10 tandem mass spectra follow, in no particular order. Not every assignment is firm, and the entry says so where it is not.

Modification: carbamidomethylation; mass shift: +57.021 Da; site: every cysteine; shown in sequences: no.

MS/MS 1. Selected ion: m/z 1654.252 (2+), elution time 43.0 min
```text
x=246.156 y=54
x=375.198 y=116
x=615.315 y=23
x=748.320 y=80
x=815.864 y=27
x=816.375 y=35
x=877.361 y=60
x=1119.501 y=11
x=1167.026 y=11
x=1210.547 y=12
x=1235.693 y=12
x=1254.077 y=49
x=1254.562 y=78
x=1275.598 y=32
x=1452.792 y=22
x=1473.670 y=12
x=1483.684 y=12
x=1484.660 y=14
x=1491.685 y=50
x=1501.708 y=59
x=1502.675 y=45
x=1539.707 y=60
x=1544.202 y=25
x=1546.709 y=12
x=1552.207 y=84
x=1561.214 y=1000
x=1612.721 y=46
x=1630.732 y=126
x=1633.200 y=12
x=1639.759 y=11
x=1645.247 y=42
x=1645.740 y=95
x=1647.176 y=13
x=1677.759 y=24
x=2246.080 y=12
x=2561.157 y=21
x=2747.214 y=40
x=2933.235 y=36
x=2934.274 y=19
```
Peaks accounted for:
246.16 → y2+
375.20 → y3+
615.32 → int PAFGLE
748.32 → y7+
877.36 → y8+
1119.50 → y10+
1167.03 → y22++
1210.55 → y23++
1254.08 → y24++
1275.60 → y11+
1483.68 → y13-H2O+
1484.66 → y13-NH3+
1501.71 → y13+
1552.21 → y30-H2O++
1561.21 → y30++
1612.72 → y14-H2O+
1630.73 → y14+
1645.25 → precursor-H2O++
1645.74 → precursor-NH3++
1677.76 → b18+
Sequence: ADPAFGLESSGIAGTTSDEPERIEESGNDEAR
Certainty: strong
Lower-ranked matches: -
Explained intensity: 78%; Bonds covered: 12 of 31; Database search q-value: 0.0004

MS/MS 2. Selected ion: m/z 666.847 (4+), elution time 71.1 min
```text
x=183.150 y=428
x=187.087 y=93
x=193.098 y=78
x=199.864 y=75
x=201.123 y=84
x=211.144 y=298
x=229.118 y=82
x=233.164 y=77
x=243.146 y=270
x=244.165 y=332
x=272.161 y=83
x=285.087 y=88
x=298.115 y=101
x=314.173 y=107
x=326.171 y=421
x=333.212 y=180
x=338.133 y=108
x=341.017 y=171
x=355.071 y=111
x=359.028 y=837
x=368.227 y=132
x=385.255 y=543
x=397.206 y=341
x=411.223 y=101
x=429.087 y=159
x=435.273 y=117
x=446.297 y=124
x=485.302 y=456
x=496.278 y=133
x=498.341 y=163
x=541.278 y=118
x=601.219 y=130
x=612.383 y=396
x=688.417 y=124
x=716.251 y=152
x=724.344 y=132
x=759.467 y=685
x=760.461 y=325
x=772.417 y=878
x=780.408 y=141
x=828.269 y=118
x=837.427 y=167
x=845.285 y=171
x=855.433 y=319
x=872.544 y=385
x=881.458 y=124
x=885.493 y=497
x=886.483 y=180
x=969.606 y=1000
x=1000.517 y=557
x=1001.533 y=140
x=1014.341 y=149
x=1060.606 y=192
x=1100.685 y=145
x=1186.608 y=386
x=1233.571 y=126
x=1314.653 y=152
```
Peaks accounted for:
326.17 → int PID
368.23 → y3-NH3+
385.26 → y3+
397.21 → int PIDA
496.28 → int PIDAV
498.34 → y4+
541.28 → int PSWGL
612.38 → y5+
724.34 → b7-H2O+
772.42 → y6+
837.43 → b8-H2O+
855.43 → b8+
885.49 → y7+
1000.52 → y8+
1186.61 → y9+
1314.65 → y10+
Sequence: EGKPSWGLPIDAVQWDICNLPLR
Certainty: strong
Lower-ranked matches: -
Explained intensity: 38%; Bonds covered: 9 of 22; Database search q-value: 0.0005

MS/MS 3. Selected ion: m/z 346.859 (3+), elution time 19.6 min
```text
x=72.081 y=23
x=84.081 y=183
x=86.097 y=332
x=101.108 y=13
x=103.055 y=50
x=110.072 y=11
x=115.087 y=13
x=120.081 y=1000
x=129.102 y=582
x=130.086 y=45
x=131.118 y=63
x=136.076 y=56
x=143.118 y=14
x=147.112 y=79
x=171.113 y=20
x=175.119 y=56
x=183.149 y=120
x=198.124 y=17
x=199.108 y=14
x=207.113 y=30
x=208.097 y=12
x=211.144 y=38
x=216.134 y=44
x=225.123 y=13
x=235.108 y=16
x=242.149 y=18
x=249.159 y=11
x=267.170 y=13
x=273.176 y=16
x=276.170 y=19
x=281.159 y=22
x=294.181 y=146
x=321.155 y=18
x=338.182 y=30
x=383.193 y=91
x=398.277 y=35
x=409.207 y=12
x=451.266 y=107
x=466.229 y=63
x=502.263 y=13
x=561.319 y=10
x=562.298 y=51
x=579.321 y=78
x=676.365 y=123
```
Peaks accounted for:
84.08 → imm. K-NH3
86.10 → imm. L/I
101.11 → imm. K
120.08 → imm. F
129.10 → y1-H2O+
130.09 → y1-NH3+
143.12 → int IG-CO
147.11 → y1+
171.11 → int IG
183.15 → int PI-CO
198.12 → int SK-H2O
207.11 → a2+
211.14 → int PI
216.13 → int SK
235.11 → b2+
276.17 → y2-H2O+
294.18 → y2+
383.19 → int PIGD
409.21 → y3+
466.23 → y4+
676.37 → y6+
Sequence: FSKPIGDFK
Certainty: very strong
Lower-ranked matches: -
Explained intensity: 80%; Bonds covered: 6 of 8; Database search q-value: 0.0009

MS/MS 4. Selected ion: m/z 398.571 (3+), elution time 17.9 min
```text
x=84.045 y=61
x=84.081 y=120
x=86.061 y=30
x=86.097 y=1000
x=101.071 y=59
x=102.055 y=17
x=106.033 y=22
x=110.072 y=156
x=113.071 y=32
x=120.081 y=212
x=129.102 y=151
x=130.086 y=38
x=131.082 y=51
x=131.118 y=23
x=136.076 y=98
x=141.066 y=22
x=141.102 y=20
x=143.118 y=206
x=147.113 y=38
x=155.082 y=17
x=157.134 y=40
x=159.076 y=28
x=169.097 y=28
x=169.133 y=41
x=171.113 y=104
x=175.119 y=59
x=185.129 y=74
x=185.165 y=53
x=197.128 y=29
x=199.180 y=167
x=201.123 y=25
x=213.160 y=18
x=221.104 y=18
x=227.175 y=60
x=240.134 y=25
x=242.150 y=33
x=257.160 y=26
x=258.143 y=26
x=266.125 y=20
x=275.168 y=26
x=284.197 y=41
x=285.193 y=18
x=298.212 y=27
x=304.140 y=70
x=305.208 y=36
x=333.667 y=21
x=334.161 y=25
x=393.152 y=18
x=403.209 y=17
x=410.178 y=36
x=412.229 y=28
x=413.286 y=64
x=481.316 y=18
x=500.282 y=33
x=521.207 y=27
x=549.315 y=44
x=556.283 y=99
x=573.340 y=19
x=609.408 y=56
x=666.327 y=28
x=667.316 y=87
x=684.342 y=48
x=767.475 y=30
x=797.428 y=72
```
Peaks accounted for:
84.05 → imm. Q-NH3
84.08 → imm. K-NH3
86.10 → imm. L/I
101.07 → imm. Q
110.07 → imm. H
129.10 → y1-H2O+
130.09 → y1-NH3+
143.12 → int AV-CO
147.11 → y1+
157.13 → int LA-CO
171.11 → int AV
185.13 → int LA
185.17 → int VI-CO
199.18 → a2+
213.16 → int VI
227.18 → b2+
242.15 → int IQ
257.16 → y2-H2O+
258.14 → y2-NH3+
266.13 → int HQ
275.17 → y2+
284.20 → int LAV
298.21 → b3+
333.67 → y6-H2O++
334.16 → y6-NH3++
410.18 → int QGSH
412.23 → y3+
556.28 → y5+
666.33 → y6-H2O+
667.32 → y6-NH3+
684.34 → y6+
797.43 → y7+
Sequence: ILAVIQGSHQK
Certainty: very strong
Lower-ranked matches: -
Explained intensity: 71%; Bonds covered: 8 of 10; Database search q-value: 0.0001

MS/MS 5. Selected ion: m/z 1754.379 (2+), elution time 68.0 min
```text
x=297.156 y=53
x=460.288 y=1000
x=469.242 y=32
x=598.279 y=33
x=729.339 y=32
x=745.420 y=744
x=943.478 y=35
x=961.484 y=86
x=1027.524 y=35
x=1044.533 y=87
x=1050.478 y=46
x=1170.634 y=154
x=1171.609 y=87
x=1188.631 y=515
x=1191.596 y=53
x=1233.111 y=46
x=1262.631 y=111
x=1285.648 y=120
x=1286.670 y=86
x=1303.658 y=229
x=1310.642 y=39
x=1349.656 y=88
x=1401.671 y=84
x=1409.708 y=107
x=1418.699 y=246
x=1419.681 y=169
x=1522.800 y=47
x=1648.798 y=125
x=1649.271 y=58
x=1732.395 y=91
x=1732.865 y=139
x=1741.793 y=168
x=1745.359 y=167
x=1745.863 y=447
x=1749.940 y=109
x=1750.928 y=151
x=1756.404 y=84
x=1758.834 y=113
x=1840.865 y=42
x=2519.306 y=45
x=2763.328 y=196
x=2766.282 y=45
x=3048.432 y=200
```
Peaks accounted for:
297.16 → int PAQ
460.29 → y4+
469.24 → int PAQAT
598.28 → int PAQATE
745.42 → y7+
943.48 → y9-H2O+
961.48 → y9+
1027.52 → b10-NH3+
1044.53 → b10+
1170.63 → y11-H2O+
1171.61 → y11-NH3+
1188.63 → y11+
1191.60 → b11+
1262.63 → b12+
1285.65 → y12-H2O+
1303.66 → y12+
1349.66 → y24++
1401.67 → y13-NH3+
1409.71 → b13+
1418.70 → y13+
1522.80 → b14+
1732.87 → b16-NH3+
1741.79 → y16-NH3+
1745.36 → precursor-H2O++
1745.86 → precursor-NH3++
1749.94 → b16+
1758.83 → y16+
1840.87 → y17-NH3+
2763.33 → b25+
3048.43 → b28+
Sequence: VLPAQATEYAFAFIQVPQDDDARTDAVDSVVR
Certainty: strong
Lower-ranked matches: -
Explained intensity: 84%; Bonds covered: 13 of 31; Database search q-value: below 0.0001

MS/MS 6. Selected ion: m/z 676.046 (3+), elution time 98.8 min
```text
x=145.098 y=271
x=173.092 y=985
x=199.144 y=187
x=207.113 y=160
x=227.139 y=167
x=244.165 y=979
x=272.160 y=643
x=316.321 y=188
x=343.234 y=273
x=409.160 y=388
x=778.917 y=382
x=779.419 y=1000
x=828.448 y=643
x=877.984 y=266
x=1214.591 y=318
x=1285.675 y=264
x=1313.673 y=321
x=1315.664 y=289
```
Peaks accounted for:
145.10 → a2+
173.09 → b2+
199.14 → int VV
227.14 → y2-NH3+
244.17 → y2+
272.16 → b3+
343.23 → y3+
778.92 → y14++
828.45 → y15++
877.98 → y16++
1285.68 → y11+
Sequence: TAVVVGTITDDVRVQEVPK
Certainty: strong
Lower-ranked matches: -
Explained intensity: 66%; Bonds covered: 7 of 18; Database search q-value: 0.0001

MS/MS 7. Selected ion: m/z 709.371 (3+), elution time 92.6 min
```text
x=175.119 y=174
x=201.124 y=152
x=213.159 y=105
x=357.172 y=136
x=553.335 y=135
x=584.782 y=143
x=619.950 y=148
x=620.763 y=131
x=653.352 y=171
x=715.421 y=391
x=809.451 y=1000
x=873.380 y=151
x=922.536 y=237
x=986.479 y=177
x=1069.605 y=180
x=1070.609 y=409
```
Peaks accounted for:
175.12 → y1+
213.16 → int LV
809.45 → y7+
873.38 → b9+
922.54 → y8+
1069.61 → y9+
Sequence: ADICAVDGALAFLVGTLTYR
Certainty: strong
Lower-ranked matches: -
Explained intensity: 48%; Bonds covered: 5 of 19; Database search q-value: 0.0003

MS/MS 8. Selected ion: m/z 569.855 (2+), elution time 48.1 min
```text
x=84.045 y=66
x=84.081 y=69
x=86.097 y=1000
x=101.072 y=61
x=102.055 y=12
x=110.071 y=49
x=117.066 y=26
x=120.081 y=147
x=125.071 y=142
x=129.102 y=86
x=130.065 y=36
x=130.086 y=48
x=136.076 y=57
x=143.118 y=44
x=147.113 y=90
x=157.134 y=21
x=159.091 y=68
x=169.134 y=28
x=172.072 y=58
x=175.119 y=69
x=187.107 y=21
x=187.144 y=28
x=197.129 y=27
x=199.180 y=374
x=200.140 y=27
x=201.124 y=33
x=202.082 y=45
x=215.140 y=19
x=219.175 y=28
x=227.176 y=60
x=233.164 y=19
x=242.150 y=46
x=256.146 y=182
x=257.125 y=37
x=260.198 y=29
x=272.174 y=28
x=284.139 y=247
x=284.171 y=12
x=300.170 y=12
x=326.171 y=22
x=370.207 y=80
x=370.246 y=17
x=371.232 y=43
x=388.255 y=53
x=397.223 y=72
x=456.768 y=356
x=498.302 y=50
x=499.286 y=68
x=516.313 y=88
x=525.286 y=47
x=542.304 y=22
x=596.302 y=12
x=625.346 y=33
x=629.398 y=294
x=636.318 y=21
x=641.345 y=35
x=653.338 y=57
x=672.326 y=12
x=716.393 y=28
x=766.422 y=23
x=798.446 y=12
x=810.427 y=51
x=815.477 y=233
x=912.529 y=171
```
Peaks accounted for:
84.05 → imm. Q-NH3
84.08 → imm. K-NH3
86.10 → imm. L/I
101.07 → imm. Q
129.10 → y1-H2O+
130.09 → y1-NH3+
147.11 → y1+
159.09 → imm. W
199.18 → a2+
227.18 → b2+
242.15 → int IQ
256.15 → int PW-CO
257.13 → int QQ
260.20 → y2+
272.17 → int WI-CO
284.14 → int PW
300.17 → int WI
370.21 → int IQQ
370.25 → y3-H2O+
371.23 → y3-NH3+
388.26 → y3+
397.22 → int IPW
456.77 → y7++
498.30 → y4-H2O+
499.29 → y4-NH3+
516.31 → y4+
629.40 → y5+
653.34 → int PWIQQ
766.42 → int PWIQQL
798.45 → y6-NH3+
815.48 → y6+
912.53 → y7+
Sequence: IIPWIQQLK
Certainty: very strong
Lower-ranked matches: -
Explained intensity: 77%; Bonds covered: 7 of 8; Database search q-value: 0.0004

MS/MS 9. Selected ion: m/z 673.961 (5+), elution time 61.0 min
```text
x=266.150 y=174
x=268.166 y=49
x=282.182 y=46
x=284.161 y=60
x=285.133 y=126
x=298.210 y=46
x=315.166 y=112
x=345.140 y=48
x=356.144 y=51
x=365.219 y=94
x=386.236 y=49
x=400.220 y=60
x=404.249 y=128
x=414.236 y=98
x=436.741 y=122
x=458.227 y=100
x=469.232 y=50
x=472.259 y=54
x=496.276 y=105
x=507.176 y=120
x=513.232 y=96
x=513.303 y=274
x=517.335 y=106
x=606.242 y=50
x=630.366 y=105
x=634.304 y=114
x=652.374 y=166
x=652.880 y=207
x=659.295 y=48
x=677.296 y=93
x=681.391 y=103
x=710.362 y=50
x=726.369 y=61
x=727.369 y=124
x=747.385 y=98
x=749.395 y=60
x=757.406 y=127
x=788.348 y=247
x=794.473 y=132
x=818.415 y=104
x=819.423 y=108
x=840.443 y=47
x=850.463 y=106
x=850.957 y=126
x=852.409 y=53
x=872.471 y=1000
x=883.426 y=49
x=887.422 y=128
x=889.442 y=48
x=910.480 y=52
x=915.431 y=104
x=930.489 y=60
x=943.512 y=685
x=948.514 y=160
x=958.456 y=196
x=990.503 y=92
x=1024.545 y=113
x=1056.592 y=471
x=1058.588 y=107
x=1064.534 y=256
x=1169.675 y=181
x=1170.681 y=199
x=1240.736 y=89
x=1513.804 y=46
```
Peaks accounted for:
266.15 → int PVS-H2O
268.17 → b3-H2O+
282.18 → int LPA
284.16 → int PVS
298.21 → int ALL
315.17 → int SNL
345.14 → int SDAA
356.14 → int PEE
386.24 → y3-H2O+
400.22 → b4+
404.25 → y3+
414.24 → y11+++
436.74 → y7++
469.23 → int PEEI
472.26 → y8++
496.28 → b5-NH3+
507.18 → int TM[Oxidation]EE
513.30 → b5+
517.34 → y4+
681.39 → b7+
726.37 → int PEEIKE
757.41 → y14++
794.47 → b8+
850.46 → y16++
872.47 → y7+
943.51 → y8+
948.51 → y18++
1024.55 → b10-H2O+
1056.59 → y9+
1169.68 → y10+
1170.68 → y10+ M+1
1513.80 → y14+
Sequence: VVSNLPAITM[Oxidation]EEVAPVSVSDAALLAPEEIKEK
Certainty: strong
Lower-ranked matches: -
Explained intensity: 60%; Bonds covered: 14 of 31; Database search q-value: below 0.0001

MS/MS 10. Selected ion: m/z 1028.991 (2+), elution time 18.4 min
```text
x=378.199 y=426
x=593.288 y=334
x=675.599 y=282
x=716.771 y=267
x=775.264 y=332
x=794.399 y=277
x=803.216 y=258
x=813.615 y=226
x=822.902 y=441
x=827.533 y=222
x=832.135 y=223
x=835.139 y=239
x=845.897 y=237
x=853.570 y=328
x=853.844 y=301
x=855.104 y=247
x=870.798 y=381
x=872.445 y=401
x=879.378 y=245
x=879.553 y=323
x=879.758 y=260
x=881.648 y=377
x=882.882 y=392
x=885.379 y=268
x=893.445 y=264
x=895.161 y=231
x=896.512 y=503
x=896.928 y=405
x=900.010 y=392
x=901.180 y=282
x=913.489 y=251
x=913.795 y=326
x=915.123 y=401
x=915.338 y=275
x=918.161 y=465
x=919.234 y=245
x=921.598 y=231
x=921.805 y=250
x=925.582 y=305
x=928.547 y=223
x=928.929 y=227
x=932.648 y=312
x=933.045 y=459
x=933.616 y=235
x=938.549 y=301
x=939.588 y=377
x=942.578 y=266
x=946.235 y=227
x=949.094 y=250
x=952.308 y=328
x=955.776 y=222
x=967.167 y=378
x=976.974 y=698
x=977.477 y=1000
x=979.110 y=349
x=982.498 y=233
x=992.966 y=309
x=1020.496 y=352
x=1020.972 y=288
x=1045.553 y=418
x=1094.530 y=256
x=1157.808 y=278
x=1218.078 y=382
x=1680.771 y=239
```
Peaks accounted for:
378.20 → y4+
593.29 → y6+
885.38 → y16-H2O++
1020.50 → precursor-NH3++
Sequence: RITNEQEETYSLSQSSGK
Certainty: weak
Lower-ranked matches: -

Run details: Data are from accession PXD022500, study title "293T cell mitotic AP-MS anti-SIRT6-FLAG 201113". Species sampled: Homo sapiens. Conditions of this sample: strain: HEK293T; material: cells; treatment: paclitaxel (mitotic arrest); time: mitosis; medium: DMEM with 10% fetal bovine serum; extract: anti-FLAG immunoprecipitation, in-gel digest. The protease here was trypsin. Instrument: Q Exactive HF; fragmentation: HCD.